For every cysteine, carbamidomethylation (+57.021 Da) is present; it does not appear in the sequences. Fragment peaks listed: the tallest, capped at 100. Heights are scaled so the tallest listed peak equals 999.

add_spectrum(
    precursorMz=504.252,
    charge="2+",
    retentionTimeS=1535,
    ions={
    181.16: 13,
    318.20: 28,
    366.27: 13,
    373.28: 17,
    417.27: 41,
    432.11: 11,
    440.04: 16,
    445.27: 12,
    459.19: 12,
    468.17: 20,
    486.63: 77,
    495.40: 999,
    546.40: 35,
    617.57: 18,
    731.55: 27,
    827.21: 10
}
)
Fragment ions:
- 181.16: y1
- 318.20: y2
- 417.27: y3
- 495.40: prec-H2O 2+
- 546.40: y4
- 731.55: y6
Peptide candidates:
  EFNAEVHR(+6) [high]
Modified residues: a heavy SILAC label on R8
Intensity explained: 85%
Bonds covered: 5 of 7
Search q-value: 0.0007
Source protein: Large ribosomal subunit protein uL18 (Rpl5, P47962)
Location: 189-196
Neutral mass: 1006.489 Da

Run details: The sample originates from Mus musculus. Recorded for this sample: strain: TtT/GF; material: cultured cells; silac mix: vehicle (light) and TGFβ (heavy); fraction: fraction 9. Digestion was done with trypsin. Instrument for these spectra: LTQ Orbitrap. Fragment m/z values are accurate only to about 0.5.